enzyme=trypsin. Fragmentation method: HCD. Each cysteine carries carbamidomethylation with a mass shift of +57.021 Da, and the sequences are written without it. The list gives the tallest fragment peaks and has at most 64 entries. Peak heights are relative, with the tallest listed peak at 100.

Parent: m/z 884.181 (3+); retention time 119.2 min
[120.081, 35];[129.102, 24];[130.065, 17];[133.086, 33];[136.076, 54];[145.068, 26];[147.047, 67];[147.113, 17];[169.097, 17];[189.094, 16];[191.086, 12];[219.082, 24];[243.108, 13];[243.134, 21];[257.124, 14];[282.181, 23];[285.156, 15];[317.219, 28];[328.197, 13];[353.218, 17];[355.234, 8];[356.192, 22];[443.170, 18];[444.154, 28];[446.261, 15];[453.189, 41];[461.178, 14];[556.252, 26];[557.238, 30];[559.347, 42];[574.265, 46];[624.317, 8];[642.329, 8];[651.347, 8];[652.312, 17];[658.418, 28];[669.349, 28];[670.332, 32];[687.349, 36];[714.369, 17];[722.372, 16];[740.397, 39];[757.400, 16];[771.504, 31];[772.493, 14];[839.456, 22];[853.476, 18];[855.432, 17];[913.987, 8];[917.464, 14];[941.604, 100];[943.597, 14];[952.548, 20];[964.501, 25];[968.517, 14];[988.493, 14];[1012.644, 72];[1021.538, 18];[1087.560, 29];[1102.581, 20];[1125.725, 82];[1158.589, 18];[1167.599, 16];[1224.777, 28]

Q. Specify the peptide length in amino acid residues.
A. Residue count: 27.

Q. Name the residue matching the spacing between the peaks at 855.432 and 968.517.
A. Here the gap is 113.085, a match for leucine or isoleucine (L/I) with its residue mass of 113.084.

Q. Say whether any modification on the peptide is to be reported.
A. No modification to report.

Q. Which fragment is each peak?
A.
- y1-H2O, 129.102
- y1, 147.113
- internal PA, 169.097
- a2, 191.086
- b2, 219.082
- internal AGN, 243.108
- internal LE, 243.134
- internal IPA, 282.181
- internal GNI, 285.156
- y3, 317.219
- internal PAIA, 353.218
- internal AVIA, 355.234
- internal AGNI, 356.192
- b5-H2O, 443.170
- b5-NH3, 444.154
- y4, 446.261
- b5, 461.178
- b6-H2O, 556.252
- b6-NH3, 557.238
- y5, 559.347
- b6, 574.265
- y6, 658.418
- b7-H2O, 669.349
- b7-NH3, 670.332
- b7, 687.349
- y7, 771.504
- b9, 855.432
- y9, 941.604
- b10, 968.517
- y10, 1012.644
- b11-H2O, 1021.538
- y11, 1125.725
- y12, 1224.777

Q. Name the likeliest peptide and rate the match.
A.
#1 SMAGNIIPAIATTNAVIAGLIVLEGLK (0.99)